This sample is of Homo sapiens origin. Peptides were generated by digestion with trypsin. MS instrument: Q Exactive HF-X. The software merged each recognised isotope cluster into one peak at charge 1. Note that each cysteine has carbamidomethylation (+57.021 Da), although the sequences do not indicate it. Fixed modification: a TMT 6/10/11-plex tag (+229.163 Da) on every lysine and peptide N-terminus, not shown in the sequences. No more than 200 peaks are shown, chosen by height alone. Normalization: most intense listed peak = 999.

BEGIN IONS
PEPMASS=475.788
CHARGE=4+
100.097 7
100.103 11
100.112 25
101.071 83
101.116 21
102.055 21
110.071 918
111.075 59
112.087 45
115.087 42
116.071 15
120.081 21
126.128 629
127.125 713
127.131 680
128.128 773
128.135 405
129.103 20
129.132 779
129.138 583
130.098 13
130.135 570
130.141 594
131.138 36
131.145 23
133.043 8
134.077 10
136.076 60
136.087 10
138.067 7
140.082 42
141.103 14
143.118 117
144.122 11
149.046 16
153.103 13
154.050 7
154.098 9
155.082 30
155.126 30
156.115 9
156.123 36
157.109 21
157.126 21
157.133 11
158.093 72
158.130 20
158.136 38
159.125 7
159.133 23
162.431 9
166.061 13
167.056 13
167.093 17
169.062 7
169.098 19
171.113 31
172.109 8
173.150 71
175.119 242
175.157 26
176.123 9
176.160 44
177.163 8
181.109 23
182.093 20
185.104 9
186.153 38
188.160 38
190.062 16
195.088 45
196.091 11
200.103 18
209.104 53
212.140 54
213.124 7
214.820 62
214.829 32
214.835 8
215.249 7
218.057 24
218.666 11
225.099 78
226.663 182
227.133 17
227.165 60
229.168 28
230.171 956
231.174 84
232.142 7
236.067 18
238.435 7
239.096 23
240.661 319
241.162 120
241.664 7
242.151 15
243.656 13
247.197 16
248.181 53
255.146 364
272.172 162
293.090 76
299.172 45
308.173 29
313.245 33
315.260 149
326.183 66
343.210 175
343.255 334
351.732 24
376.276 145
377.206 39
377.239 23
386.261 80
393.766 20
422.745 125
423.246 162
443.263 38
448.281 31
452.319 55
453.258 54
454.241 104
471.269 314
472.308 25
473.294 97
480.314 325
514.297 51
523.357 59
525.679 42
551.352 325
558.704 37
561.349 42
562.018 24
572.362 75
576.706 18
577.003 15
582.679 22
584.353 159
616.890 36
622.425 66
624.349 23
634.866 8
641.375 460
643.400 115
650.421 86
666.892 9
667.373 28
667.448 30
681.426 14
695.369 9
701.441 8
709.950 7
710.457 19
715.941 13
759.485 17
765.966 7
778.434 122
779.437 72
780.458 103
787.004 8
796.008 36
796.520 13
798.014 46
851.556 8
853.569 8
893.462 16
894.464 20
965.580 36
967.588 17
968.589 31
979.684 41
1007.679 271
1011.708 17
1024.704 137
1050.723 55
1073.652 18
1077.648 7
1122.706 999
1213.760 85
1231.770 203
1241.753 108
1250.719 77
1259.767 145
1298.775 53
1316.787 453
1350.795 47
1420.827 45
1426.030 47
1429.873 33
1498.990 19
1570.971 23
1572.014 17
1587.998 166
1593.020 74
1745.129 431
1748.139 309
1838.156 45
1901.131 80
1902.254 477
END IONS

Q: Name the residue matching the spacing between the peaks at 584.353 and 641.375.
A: For a gap of 57.022, the match is glycine (G), with residue mass 57.021.

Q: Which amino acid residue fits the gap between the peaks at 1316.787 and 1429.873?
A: The spacing of 113.086 matches leucine or isoleucine (L/I), whose residue mass is 113.084.

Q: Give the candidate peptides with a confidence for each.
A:
#1 IHAVKDHGLQAPR (very high)

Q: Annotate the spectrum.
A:
mz,ion
101.07,imm Q
110.07,imm H
111.08,imm H isotope
112.09,imm R-NH3
126.13,reporter ion
127.13,reporter ion
127.13,reporter ion
128.13,reporter ion
128.14,reporter ion
129.13,reporter ion
129.14,reporter ion
130.14,reporter ion
130.14,reporter ion
131.14,reporter ion
131.15,reporter ion
141.10,internal AP-CO
143.12,internal AV-CO
144.12,internal AV-CO isotope
157.11,y(1)-H2O
158.09,y(1)-NH3
167.09,internal HG-CO
169.10,internal AP
171.11,internal AV
172.11,y(3)²⁺
175.12,y(1)
176.12,y(1) isotope
181.11,internal HA-CO
195.09,internal HG
196.09,internal HG isotope
200.10,internal QA
209.10,internal HA
230.17,cleaved tag
231.17,cleaved tag isotope
240.66,b(2)²⁺
241.16,b(2)²⁺ isotope
241.66,b(2)²⁺ 2nd isotope
242.15,internal LQ
255.15,y(2)-NH3
272.17,y(2)
299.17,internal GLQ
308.17,internal HAV
315.26,a(1)
326.18,y(3)-NH3
343.21,y(3)
343.26,b(1)
452.32,a(2)
453.26,y(4)-H2O
454.24,y(4)-NH3
471.27,y(4)
473.29,internal KD
480.31,b(2)
523.36,a(3)
551.35,b(3)
572.36,internal VKD
584.35,y(5)
622.43,a(4)
624.35,y(6)-NH3
641.38,y(6)
643.40,internal AVKD
650.42,b(4)
667.37,internal KDHG
778.43,y(7)
779.44,y(7) isotope
893.46,y(8)
979.68,a(5)
1007.68,b(5)
1122.71,b(6)
1231.77,a(7)
1241.75,b(7)-H2O
1250.72,y(9)
1259.77,b(7)
1298.78,b(8)-H2O
1316.79,b(8)
1420.83,y(11)
1429.87,b(9)

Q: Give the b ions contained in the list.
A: b1, b2, b3, b4, b5, b6, b7, b8 and b9.

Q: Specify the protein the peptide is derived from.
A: Isoform 2 of Myc-associated zinc finger protein (MAZ, P56270-2), residues 436 to 448.